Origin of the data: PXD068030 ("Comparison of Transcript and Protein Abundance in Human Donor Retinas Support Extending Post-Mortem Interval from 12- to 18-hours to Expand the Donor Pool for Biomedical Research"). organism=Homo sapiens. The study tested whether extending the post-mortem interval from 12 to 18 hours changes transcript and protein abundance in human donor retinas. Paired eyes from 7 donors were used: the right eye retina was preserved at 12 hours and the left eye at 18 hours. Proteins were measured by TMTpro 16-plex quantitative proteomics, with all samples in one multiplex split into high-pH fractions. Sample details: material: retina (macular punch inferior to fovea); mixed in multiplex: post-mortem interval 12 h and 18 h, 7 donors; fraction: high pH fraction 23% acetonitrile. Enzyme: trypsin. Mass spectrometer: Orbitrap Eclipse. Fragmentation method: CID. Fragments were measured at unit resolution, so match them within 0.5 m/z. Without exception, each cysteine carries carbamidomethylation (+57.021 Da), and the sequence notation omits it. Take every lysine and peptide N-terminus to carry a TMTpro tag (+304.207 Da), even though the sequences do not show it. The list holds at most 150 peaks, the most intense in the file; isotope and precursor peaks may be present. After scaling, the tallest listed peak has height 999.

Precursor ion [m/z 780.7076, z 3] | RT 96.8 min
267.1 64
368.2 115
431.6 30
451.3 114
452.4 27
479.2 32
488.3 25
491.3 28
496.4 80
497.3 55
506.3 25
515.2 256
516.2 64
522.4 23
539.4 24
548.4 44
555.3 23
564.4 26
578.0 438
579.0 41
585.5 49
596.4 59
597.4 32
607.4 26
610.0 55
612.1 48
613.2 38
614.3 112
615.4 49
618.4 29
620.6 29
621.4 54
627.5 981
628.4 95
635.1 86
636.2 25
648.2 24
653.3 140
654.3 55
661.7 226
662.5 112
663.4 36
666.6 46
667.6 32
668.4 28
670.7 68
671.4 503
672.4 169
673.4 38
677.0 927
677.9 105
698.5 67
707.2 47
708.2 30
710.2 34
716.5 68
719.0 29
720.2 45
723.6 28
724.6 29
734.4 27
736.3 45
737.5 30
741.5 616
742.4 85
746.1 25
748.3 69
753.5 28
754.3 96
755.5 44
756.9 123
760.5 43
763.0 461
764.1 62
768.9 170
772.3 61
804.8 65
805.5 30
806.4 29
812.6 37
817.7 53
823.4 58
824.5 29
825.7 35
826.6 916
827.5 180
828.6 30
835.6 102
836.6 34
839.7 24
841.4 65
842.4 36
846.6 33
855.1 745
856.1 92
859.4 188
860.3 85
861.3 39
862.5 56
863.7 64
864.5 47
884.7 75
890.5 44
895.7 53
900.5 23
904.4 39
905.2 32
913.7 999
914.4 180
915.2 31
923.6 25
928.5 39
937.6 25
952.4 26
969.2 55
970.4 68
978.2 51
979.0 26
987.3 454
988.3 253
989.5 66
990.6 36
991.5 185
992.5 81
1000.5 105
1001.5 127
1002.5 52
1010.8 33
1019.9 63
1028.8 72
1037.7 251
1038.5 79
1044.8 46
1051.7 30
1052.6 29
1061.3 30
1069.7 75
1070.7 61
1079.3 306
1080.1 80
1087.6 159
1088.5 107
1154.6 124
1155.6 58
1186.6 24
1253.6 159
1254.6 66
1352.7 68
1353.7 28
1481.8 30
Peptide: WGDAGAEYVVESTGVFTTM(ox)
Confidence in the match: 99%
Next best: nothing close
Molecular formula: C98[13C]7H155N21[15N]2O35S
Theoretical neutral mass: 2339.0952 Da
Matched intensity: 61%
Cleavages seen: 14 of 18
From protein: Glyceraldehyde-3-phosphate dehydrogenase (GAPDH, P04406)
Location: 87-105
Observed mass: 2339.101 Da
Cleavage: one end was not made by the enzyme
Ions assigned:
- y2, 267.1
- y3, 368.2
- b1, 491.3
- y4, 515.2
- y4 13C, 516.2
- b2, 548.4
- b8^2+, 578.0
- y5, 614.3
- y5 13C, 615.4
- b9^2+, 627.5
- y6-H2O, 653.3
- y6-H2O 13C, 654.3
- y6, 671.4
- y6 13C, 672.4
- b10^2+, 677.0
- b4, 734.4
- b11^2+, 741.5
- y7-H2O, 754.3
- y7-H2O 13C, 755.5
- b13-H2O^2+, 826.6
- b13^2+, 835.6
- y8-H2O, 841.4
- y8-H2O 13C, 842.4
- b14-H2O^2+, 855.1
- y8, 859.4
- y8 13C, 860.3
- b6, 862.5
- b15^2+, 913.7
- b16^2+, 987.3
- b7, 991.5
- b7 13C, 992.5
- b17^2+, 1037.7
- b18-H2O^2+, 1079.3
- y10, 1087.6
- y10 13C, 1088.5
- b8, 1154.6
- b8 13C, 1155.6
- y11, 1186.6
- b9, 1253.6
- b9 13C, 1254.6
- b10, 1352.7
- b10 13C, 1353.7
- b11, 1481.8